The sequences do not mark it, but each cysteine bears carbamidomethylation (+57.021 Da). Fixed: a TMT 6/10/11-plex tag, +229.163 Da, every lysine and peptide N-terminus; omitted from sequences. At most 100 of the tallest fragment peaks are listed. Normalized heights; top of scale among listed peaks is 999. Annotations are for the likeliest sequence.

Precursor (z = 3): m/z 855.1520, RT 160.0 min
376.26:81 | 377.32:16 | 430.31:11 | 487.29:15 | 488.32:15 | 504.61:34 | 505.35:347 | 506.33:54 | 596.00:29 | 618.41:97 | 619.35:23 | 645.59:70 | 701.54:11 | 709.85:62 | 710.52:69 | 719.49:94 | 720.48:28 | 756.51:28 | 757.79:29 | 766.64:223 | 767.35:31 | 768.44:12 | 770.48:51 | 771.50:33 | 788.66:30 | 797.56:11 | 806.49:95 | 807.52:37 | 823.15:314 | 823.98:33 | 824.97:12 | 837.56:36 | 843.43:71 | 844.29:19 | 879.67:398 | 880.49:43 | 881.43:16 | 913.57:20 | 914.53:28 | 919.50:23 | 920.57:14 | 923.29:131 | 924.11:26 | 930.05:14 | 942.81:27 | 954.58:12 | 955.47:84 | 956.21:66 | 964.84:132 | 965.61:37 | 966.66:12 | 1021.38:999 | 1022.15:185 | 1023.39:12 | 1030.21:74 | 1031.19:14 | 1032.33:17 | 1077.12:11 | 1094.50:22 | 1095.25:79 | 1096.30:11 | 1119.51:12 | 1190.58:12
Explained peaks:
376.26 → y1 +K
505.35 → y2 +E
618.41 → y3 +L
719.49 → y4 +T
806.49 → y5 +S
919.50 → y6 +L
1190.58 → b10
596.00 → b10++
645.59 → b11++ +V
709.85 → b12++ +E
766.64 → b13++ +L
823.15 → b14++ +L
879.67 → b15++ +L
923.29 → b16++ +S
1030.21 → b18++ +TL
964.84 → b17-H2O++
1021.38 → b18-H2O++
377.32 → y1 isotope
506.33 → y2 isotope
619.35 → y3 isotope
720.48 → y4 isotope
807.52 → y5 isotope
920.57 → y6 isotope
Hits:
  TVATSGNMQAVELLLSTLEK 0.99
Mods: only the fixed ones; Molecular formula: C106[13C]8H197N25[15N]2O36S; Calculated mass: 2562.4344 Da; Precursor error: -0.1 ppm; Bond coverage: 10 of 19; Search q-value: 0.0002; Protein's organism: Homo sapiens; Order not shown by the fragments: T1-A10

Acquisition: The biological source of the sample is Homo sapiens. Conditions of this sample: fraction: 2. Proteins were digested with trypsin. These are CID spectra acquired on Orbitrap Fusion Lumos. Fragments were measured at unit resolution, so match them within 0.5 m/z.